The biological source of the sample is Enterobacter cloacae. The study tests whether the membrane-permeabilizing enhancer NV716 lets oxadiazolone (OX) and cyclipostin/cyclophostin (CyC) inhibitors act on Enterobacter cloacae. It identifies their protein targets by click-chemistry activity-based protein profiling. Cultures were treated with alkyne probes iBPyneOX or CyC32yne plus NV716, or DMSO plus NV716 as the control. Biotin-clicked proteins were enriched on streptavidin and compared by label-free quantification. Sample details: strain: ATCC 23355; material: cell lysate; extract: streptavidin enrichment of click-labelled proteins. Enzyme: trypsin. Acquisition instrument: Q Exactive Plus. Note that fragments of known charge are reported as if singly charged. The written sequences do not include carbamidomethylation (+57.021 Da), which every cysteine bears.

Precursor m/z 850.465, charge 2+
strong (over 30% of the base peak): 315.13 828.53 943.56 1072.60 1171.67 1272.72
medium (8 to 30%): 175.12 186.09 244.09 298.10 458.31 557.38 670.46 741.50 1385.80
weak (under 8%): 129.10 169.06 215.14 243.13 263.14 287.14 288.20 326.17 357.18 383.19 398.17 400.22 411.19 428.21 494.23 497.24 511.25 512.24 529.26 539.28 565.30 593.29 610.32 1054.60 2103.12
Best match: ANELTVEDSAIVGIIR, very high, 99%
Elemental formula: C73H126N20O26; Calculated mass: 1698.9152 Da; Matched intensity: 90%; Backbone bonds with an ion: 13 of 15; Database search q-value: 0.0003; Species: Enterobacter cloacae; Neutral mass: 1698.915 Da; Order not shown by the fragments: A1-N2, G13-I14
Peak labels: 169.06: b2-NH3+ | 175.12: y1+ | 186.09: b2+ | 215.14: internal LT | 243.13: internal EL | 244.09: internal NE | 287.14: a3+ | 288.20: y2+ | 298.10: b3-NH3+ | 315.13: b3+ | 357.18: internal NEL | 411.19: b4-NH3+ | 428.21: b4+ | 458.31: y4+ | 511.25: b5-H2O+ | 512.24: b5-NH3+ | 529.26: b5+ | 557.38: y5+ | 610.32: b6-H2O+ | 670.46: y6+ | 741.50: y7+ | 828.53: y8+ | 943.56: y9+ | 1054.60: y10-H2O+ | 1072.60: y10+ | 1171.67: y11+ | 1272.72: y12+ | 1385.80: y13+